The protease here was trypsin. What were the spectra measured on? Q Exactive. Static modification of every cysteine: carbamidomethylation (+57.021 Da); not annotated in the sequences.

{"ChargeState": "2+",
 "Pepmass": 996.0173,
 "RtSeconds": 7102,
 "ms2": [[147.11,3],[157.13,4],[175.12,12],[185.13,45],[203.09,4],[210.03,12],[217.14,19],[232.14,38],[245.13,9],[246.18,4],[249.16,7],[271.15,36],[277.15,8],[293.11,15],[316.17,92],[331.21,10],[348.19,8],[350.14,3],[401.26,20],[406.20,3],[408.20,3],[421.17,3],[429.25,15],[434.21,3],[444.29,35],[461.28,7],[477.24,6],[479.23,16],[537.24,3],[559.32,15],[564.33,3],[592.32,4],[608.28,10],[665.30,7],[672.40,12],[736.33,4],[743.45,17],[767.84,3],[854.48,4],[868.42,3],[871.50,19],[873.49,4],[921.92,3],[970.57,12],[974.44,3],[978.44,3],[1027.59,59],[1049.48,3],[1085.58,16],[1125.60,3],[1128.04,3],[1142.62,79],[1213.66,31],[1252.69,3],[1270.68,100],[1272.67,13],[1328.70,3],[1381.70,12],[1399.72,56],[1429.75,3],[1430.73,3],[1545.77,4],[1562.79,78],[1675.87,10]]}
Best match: IAMIYEGAN(+0.98)GVQALDLVGR 0.99
Molecular formula: C87H143N23O28S | Calculated monoisotopic mass: 1990.0194 Da | Error: +0.3 ppm | Bonds covered: 17 of 18
Peaks accounted for:
157.13: a2
175.12: y1
185.13: b2
203.09: internal AM
217.14: internal MI-CO
232.14: y2
245.13: internal MI
249.16: internal IY-CO
277.15: internal IY
293.11: internal YE
316.17: b3
331.21: y3
350.14: internal YEG
401.26: a4
406.20: internal IYE
408.20: internal MIY
421.17: internal YEGA
429.25: b4
444.29: y4
479.23: internal AMIY
537.24: internal MIYE
559.32: y5
672.40: y6
743.45: y7
854.48: y8-NH3
871.50: y8
970.57: y9
1027.59: y10
1142.62: y11
1213.66: y12
1270.68: y13
1381.70: y14-H2O
1399.72: y14
1545.77: y15-NH3
1562.79: y15
1675.87: y16